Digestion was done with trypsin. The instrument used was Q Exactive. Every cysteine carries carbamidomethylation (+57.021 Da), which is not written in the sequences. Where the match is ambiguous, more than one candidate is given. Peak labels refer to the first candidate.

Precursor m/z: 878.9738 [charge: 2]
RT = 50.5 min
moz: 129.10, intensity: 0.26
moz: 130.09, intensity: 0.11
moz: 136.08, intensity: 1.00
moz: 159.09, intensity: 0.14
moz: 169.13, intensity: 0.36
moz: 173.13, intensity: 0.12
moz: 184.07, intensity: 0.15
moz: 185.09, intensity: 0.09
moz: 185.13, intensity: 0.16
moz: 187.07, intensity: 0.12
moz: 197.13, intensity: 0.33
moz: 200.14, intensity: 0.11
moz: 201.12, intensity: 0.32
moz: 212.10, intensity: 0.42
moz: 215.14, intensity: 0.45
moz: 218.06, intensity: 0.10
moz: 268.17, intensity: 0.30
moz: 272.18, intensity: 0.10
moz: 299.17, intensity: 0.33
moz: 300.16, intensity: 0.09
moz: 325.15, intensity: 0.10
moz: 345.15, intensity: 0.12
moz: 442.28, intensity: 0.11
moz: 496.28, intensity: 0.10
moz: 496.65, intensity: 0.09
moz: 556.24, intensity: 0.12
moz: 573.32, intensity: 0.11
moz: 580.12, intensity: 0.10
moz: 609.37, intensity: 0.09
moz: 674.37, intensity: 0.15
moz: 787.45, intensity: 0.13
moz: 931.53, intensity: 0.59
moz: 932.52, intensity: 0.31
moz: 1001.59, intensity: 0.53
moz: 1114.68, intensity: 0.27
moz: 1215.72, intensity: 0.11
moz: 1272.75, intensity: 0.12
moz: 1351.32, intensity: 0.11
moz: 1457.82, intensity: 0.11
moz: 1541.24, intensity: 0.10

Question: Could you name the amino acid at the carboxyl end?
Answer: Arginine (R)

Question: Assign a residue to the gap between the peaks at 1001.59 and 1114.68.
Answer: Gap 113.09: leucine or isoleucine (L/I), residue mass 113.08.

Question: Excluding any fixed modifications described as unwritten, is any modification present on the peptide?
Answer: Nope.

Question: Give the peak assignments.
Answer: 187.07 [b2], 272.18 [y2], 442.28 [y4], 573.32 [y5], 674.37 [y6], 787.45 [y7], 1001.59 [y9], 1114.68 [y10], 1215.72 [y11]

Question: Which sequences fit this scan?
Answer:
1) DANPGSTITLLTMGLPR (very likely)

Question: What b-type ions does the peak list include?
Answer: b2.